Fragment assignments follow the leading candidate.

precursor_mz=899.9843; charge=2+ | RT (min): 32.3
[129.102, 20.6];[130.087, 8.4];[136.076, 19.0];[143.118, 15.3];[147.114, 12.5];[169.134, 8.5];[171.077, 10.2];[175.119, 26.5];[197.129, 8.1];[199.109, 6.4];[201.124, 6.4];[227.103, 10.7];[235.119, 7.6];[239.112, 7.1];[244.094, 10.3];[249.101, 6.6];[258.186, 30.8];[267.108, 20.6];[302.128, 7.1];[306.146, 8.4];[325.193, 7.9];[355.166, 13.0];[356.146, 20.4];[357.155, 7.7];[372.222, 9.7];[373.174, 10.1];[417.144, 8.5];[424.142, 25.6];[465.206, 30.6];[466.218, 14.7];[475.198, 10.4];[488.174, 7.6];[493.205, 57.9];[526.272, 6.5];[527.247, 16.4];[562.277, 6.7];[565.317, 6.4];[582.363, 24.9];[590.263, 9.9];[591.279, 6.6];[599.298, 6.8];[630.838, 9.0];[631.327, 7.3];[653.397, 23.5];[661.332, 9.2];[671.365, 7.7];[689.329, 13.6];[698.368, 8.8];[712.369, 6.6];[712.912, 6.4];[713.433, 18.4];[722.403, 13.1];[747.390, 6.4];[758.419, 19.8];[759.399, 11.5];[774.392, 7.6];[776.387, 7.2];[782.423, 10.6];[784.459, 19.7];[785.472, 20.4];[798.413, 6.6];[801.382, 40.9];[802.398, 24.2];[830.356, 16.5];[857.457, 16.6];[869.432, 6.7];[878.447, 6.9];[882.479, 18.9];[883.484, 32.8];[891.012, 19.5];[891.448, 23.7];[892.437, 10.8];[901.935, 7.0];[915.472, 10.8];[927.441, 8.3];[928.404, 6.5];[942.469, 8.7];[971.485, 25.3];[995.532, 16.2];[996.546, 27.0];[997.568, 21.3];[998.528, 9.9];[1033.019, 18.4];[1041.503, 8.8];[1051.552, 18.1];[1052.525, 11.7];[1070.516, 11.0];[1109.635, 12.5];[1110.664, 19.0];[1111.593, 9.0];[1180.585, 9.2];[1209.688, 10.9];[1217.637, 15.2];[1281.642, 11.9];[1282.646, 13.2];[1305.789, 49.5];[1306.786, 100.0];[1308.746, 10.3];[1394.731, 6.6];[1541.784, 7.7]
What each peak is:
- 175.12: y1 +R
- 758.42: y8
- 1051.55: y10 +H[+57.0215]V
- 1180.59: y11 +E
- 1281.64: y12 +T
- 1394.73: y13 +L
- 306.15: b3 +FGT
- 942.47: b8
- 891.45: precursor-NH3++
- 1282.65: y12 isotope
Hits:
1) FGTVLTEH[+57.0215]VAAAELGAR (prob. 0.40)

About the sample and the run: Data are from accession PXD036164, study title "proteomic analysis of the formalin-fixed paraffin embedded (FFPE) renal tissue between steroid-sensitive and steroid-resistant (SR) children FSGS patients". In terms of species, the sample is from Homo sapiens. Experimental condition: material: kidney biopsy, formalin-fixed paraffin-embedded; clinical group: focal segmental glomerulosclerosis (children). Proteolysis: trypsin. Peptides were fragmented with HCD and the spectra were recorded on Q Exactive HF.